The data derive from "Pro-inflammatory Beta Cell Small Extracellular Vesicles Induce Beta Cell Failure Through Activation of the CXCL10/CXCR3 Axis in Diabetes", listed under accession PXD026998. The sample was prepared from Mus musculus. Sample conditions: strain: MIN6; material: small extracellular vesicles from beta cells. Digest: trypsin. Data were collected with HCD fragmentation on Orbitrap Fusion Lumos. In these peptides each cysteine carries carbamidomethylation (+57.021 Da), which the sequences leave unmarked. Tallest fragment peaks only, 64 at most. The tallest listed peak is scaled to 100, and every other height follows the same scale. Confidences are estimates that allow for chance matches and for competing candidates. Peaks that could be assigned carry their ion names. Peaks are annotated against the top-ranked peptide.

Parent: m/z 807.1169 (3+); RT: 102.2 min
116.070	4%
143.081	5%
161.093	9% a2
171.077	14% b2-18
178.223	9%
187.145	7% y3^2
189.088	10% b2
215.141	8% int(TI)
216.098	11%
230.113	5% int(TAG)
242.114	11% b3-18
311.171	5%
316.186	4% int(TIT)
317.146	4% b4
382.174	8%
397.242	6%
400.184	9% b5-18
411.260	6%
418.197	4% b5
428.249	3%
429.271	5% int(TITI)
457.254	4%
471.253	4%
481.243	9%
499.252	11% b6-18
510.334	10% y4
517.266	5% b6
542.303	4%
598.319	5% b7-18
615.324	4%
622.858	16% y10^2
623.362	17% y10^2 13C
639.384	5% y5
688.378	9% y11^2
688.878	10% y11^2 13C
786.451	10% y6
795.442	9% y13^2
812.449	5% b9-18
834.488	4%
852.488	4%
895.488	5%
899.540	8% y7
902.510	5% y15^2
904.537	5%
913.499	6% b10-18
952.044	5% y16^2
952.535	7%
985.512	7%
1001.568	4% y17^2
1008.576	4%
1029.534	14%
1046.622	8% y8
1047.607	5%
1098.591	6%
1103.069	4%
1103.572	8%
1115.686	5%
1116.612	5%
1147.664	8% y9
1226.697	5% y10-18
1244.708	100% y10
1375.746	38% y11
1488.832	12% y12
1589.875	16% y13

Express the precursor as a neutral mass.
Multiplying (m/z − 1.00728) by 3 gives a neutral mass of 2418.329 Da.

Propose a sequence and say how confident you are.
#1 STAGTVVTITIMPTFIFEHIIK (near certain)

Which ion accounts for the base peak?
At m/z 1244.708: y10, corresponding to the last 10 residues (PTFIFEHIIK), charge 1+.

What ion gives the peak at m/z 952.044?
m/z 952.044 is y16^2: the last 16 residues (VTITIMPTFIFEHIIK), charge 2+.

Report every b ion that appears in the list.
b2, b4, b5 and b6.